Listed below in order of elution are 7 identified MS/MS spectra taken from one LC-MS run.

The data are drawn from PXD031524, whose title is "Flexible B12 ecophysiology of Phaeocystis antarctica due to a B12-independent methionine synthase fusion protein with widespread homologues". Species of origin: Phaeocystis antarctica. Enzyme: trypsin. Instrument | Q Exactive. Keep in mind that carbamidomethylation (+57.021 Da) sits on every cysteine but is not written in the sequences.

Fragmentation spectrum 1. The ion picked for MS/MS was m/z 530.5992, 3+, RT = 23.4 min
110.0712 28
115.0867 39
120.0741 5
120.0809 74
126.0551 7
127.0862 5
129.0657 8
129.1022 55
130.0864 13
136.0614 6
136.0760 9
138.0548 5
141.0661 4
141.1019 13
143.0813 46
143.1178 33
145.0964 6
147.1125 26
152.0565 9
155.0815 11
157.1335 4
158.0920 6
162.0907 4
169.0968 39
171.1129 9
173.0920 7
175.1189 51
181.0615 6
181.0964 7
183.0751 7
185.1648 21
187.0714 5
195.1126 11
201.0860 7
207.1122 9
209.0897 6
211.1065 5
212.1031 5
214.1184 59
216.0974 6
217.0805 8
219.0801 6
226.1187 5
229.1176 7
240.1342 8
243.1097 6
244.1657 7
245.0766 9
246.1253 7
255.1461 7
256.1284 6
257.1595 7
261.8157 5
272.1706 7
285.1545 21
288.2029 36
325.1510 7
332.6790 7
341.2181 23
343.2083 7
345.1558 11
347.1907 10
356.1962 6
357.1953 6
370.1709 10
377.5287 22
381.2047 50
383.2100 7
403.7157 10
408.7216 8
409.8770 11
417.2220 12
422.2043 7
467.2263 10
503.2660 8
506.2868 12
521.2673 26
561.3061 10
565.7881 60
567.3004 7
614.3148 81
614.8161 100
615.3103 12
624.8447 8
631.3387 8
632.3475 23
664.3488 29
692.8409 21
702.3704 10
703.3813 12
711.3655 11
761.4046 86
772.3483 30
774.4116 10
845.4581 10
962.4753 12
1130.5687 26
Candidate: FSQPPASNPPSHAPR
P(correct): 99%
Could also be: n/a
Formula: C70H104N22O21; Matched intensity: 42%; Neutral mass: 1588.776 Da; Stretches of unproven order: F1-Q3, P5-A6, S7-N8, S11-H12
Peak assignments:
- H immonium, 110.0712
- F immonium, 120.0809
- y(1)-NH3+, 158.0920
- y(1)+, 175.1189
- a(2)+, 207.1122
- y(2)-NH3+, 255.1461
- int PAS, 256.1284
- y(2)+, 272.1706
- y(6)++, 332.6790
- y(3)+, 343.2083
- b(3)-H2O+, 345.1558
- int PASN, 370.1709
- y(7)++, 381.2047
- y(12)+++, 409.8770
- int PPASN, 467.2263
- y(11)++, 565.7881
- y(5)+, 567.3004
- y(12)++, 614.3148
- y(12)++ isotope, 614.8161
- y(6)+, 664.3488
- y(7)+, 761.4046
- y(9)+, 962.4753
- y(11)+, 1130.5687

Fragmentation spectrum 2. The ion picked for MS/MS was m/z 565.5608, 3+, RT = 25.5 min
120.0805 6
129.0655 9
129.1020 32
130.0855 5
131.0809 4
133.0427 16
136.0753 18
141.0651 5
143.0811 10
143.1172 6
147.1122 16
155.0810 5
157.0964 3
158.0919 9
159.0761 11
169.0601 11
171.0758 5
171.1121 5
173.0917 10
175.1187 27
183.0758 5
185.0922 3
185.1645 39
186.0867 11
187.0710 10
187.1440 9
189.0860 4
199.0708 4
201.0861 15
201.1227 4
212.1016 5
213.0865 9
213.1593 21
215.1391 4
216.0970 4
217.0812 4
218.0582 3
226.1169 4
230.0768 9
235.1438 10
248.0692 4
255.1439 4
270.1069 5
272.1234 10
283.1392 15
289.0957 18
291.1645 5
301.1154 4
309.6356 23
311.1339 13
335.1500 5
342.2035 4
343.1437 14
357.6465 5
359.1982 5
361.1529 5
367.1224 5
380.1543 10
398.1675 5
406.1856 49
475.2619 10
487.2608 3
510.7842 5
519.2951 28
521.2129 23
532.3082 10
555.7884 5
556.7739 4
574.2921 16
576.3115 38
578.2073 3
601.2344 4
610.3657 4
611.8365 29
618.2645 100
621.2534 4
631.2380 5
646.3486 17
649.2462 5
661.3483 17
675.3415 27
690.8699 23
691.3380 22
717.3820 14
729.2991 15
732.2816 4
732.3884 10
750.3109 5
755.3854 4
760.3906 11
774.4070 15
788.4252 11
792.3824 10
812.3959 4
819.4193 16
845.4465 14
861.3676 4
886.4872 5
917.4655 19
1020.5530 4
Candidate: CSICGAANDQPDACR
P(correct): 99%
Could also be: n/a
Formula: C63H103N23O26S3; Matched intensity: 28%; Neutral mass: 1693.661 Da; Stretches of unproven order: C1-S2, C4-G5, A7-Q10
Peak assignments:
- a(1)+, 133.0427
- y(1)-NH3+, 158.0919
- y(1)+, 175.1187
- b(2)+, 248.0692
- int CGA, 289.0957
- int AND, 301.1154
- y(5)++, 309.6356
- y(2)+, 335.1500
- b(3)-H2O+, 343.1437
- b(3)+, 361.1529
- y(3)+, 406.1856
- y(4)+, 521.2129
- b(5)+, 578.2073
- y(5)-NH3+, 601.2344
- y(5)+, 618.2645
- b(6)-H2O+, 631.2380
- b(6)+, 649.2462
- y(6)-NH3+, 729.2991

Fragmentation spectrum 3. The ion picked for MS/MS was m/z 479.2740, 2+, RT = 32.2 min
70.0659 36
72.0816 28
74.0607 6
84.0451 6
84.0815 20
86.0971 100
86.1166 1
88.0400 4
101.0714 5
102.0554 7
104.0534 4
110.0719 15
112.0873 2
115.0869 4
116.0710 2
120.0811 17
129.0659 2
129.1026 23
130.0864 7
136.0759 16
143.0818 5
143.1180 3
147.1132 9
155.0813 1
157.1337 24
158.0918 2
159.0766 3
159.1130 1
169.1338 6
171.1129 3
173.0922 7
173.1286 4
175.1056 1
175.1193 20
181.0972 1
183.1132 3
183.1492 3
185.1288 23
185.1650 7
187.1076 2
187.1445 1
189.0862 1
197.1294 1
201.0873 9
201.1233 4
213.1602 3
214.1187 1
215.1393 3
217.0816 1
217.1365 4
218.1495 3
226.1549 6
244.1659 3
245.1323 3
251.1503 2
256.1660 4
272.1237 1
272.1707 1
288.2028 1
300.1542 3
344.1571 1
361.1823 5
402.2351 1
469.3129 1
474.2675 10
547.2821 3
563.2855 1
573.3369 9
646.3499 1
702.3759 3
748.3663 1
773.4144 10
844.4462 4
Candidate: LAAEVIADR
P(correct): 99%
Could also be: n/a
Formula: C41H72N12O14; Matched intensity: 56%; Neutral mass: 956.533 Da; Stretches of unproven order: A7-D8
Peak assignments:
- V immonium, 72.0816
- E-H2O immonium, 84.0451
- L/I immonium, 86.0971
- D immonium, 88.0400
- E immonium, 102.0554
- R-NH3 immonium, 112.0873
- int AA-CO, 115.0869
- int AA, 143.0818
- a(2)+, 157.1337
- y(1)-NH3+, 158.0918
- int AE-CO, 173.0922
- y(1)+, 175.1193
- b(2)+, 185.1288
- int VI-CO, 185.1650
- int AE, 201.0873
- int VI, 213.1602
- b(3)+, 256.1660
- int AAE, 272.1237
- int AEV, 300.1542
- y(3)-NH3+, 344.1571
- y(3)+, 361.1823
- y(4)+, 474.2675
- y(5)+, 573.3369
- y(6)+, 702.3759
- y(7)+, 773.4144
- y(8)+, 844.4462

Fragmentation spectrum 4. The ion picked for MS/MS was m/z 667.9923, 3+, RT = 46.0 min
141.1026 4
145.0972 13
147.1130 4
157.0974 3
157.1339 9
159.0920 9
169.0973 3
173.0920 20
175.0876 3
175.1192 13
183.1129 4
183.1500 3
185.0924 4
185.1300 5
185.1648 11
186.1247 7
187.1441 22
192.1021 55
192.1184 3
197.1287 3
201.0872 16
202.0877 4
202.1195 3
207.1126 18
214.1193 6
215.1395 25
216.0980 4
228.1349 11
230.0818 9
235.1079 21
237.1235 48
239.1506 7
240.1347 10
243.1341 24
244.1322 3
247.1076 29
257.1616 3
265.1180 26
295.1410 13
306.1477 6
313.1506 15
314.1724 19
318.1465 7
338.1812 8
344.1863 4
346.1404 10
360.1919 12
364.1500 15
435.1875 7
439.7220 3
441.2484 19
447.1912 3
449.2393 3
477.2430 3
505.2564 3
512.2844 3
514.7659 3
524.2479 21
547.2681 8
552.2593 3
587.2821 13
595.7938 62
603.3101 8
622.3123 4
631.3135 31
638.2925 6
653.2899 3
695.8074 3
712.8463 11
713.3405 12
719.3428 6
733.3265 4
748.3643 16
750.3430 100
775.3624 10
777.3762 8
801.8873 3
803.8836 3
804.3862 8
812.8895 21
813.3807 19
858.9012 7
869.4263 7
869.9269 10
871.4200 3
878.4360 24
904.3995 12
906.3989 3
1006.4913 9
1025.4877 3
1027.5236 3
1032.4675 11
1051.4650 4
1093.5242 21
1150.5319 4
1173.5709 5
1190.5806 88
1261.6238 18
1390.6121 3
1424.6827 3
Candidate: TALNVIDDKQEGDEELGR
P(correct): 90%
Could also be: n/a
Formula: C82H136N24O34; Matched intensity: 9%; Neutral mass: 2000.955 Da; Stretches of unproven order: T1-A2, V5-I6, D8-K9, G12-D13, E14-G17
Peak assignments:
- a(2)+, 145.0972
- b(2)+, 173.0920
- y(1)+, 175.1192
- y(5)+, 603.3101
- y(11)++, 638.2925
- y(12)++, 695.8074
- y(7)+, 775.3624
- y(14)++, 801.8873
- y(15)++, 858.9012
- y(8)+, 904.3995
- y(9)+, 1032.4675
- y(12)+, 1390.6121

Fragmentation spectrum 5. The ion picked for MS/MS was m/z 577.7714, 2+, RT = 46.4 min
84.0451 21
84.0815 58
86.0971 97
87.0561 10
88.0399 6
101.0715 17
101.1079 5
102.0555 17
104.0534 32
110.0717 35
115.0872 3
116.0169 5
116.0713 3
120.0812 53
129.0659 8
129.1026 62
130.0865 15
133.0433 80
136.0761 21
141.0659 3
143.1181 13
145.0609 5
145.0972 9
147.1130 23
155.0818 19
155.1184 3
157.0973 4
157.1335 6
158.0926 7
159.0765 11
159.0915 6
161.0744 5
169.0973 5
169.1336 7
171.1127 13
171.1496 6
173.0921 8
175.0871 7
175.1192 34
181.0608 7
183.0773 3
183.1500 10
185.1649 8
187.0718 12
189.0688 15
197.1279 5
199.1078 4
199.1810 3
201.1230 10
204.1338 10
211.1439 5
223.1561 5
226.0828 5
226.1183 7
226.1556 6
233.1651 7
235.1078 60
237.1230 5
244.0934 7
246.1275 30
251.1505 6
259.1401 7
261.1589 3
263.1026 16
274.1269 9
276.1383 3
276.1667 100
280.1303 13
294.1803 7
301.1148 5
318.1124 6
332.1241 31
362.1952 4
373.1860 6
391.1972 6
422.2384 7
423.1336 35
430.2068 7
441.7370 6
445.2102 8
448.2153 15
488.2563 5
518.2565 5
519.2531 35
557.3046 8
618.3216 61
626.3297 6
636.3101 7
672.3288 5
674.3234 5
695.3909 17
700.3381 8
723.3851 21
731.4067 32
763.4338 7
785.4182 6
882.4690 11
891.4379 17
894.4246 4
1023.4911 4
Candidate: MGENPGFQFK
P(correct): 90%
Could also be: n/a
Formula: C52H75N13O15S; Matched intensity: 25%; Neutral mass: 1153.528 Da; Stretches of unproven order: G6-F7
Peak assignments:
- E-H2O immonium, 84.0451
- K-NH3 immonium, 84.0815
- N immonium, 87.0561
- Q immonium, 101.0715
- K immonium, 101.1079
- E immonium, 102.0555
- M immonium, 104.0534
- F immonium, 120.0812
- y(1)-H2O+, 129.1026
- y(1)-NH3+, 130.0865
- y(1)+, 147.1130
- a(2)+, 161.0744
- b(2)+, 189.0688
- y(2)+, 294.1803
- b(3)+, 318.1124
- y(6)++, 362.1952
- y(3)+, 422.2384
- y(5)+, 626.3297
- y(6)+, 723.3851
- y(9)+, 1023.4911
Another precursor seems to contribute: DFCIVAGDTR, charge 2, m/z 577.27; its peaks: y(1)+ 175.1192, b(2)+ 263.1026, y(2)+ 276.1667, y(3)+ 391.1972, b(3)+ 423.1336, y(4)+ 448.2153, y(5)+ 519.2531, y(6)+ 618.3216, y(7)+ 731.4067, y(8)+ 891.4379

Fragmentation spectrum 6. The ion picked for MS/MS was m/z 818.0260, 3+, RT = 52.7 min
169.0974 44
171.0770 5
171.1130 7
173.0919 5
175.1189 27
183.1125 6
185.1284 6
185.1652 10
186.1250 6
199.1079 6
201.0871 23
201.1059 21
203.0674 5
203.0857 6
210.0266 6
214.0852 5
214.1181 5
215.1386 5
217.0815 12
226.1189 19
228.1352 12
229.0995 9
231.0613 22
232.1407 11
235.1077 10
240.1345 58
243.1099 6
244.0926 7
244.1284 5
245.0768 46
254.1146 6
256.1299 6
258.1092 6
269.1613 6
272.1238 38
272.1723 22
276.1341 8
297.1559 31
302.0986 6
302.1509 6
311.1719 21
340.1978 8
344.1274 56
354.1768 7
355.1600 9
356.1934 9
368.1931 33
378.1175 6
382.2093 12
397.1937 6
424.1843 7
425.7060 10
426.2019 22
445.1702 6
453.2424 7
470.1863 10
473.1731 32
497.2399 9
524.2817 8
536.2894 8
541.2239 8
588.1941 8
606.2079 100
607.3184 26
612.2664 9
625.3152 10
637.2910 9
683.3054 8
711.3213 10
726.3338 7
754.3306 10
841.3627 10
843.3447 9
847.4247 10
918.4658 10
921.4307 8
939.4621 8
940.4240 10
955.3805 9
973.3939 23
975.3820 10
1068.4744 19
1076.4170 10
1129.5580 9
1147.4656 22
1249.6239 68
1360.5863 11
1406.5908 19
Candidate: DDAPAAAAAADATGAPAAPAAGAPMDED
P(correct): 90%
Could also be: n/a
Formula: C100H154N28O42S; Matched intensity: 43%; Neutral mass: 2451.056 Da; Stretches of unproven order: P4-A5, A10-A18, P19-A23, P24-M25, D26-D28
Peak assignments:
- a(2)+, 203.0674
- int AAA, 214.1181
- int GAP, 226.1189
- b(2)+, 231.0613
- int APA, 240.1345
- y(2)-H2O+, 245.0768
- int AAD, 258.1092
- int GAPA, 297.1559
- b(3)+, 302.0986
- int APAA, 311.1719
- int PMD, 344.1274
- int DAPA, 355.1600
- int PAAGA, 368.1931
- y(3)+, 378.1175
- int PAAAA, 382.2093
- int PAAAAA, 453.2424
- b(5)+, 470.1863
- int PMDE, 473.1731
- b(6)+, 541.2239
- y(5)-H2O+, 588.1941
- y(5)+, 606.2079
- b(7)+, 612.2664
- b(8)+, 683.3054
- b(9)+, 754.3306
- y(10)-H2O+, 955.3805
- y(10)+, 973.3939

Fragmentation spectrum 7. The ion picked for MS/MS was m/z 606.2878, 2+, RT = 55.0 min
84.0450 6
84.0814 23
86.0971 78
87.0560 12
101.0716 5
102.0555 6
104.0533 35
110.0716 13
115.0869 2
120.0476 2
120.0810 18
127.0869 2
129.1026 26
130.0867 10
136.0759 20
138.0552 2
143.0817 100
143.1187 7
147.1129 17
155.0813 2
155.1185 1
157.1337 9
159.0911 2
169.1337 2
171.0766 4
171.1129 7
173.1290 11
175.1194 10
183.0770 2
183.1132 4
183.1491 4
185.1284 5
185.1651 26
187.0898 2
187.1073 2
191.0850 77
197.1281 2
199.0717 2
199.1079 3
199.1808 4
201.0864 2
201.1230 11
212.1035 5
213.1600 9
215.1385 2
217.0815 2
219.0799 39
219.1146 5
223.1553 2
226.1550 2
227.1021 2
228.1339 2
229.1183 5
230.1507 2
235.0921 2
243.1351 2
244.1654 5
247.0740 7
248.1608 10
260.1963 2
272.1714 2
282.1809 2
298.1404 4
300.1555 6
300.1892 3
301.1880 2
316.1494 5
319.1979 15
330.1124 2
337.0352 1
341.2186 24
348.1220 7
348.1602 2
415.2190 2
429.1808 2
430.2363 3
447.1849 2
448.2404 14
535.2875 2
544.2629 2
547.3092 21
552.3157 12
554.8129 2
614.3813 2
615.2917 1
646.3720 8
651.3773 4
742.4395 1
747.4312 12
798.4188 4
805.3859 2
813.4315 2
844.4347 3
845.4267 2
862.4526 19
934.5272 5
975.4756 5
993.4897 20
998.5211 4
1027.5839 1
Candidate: SMMDTVVEATK
P(correct): 99%
Could also be: n/a
Formula: C49H86N12O19S2; Matched intensity: 44%; Neutral mass: 1210.561 Da; Stretches of unproven order: S1-M2
Peak assignments:
- E-H2O immonium, 84.0450
- K-NH3 immonium, 84.0814
- E immonium, 102.0555
- M immonium, 104.0533
- y(1)-H2O+, 129.1026
- y(1)-NH3+, 130.0867
- y(1)+, 147.1129
- a(2)+, 191.0850
- b(2)+, 219.0799
- y(2)-H2O+, 230.1507
- y(2)+, 248.1608
- int DTV-H2O, 298.1404
- int VEA, 300.1555
- y(3)-H2O+, 301.1880
- int DTV, 316.1494
- y(3)+, 319.1979
- int MDT-H2O, 330.1124
- int MDT, 348.1220
- int DTVV, 415.2190
- y(4)+, 448.2404
- y(5)+, 547.3092
- y(6)+, 646.3720
- y(7)+, 747.4312
- y(8)-H2O+, 844.4347
- y(8)-NH3+, 845.4267
- y(8)+, 862.4526
- y(9)-H2O+, 975.4756
- y(9)+, 993.4897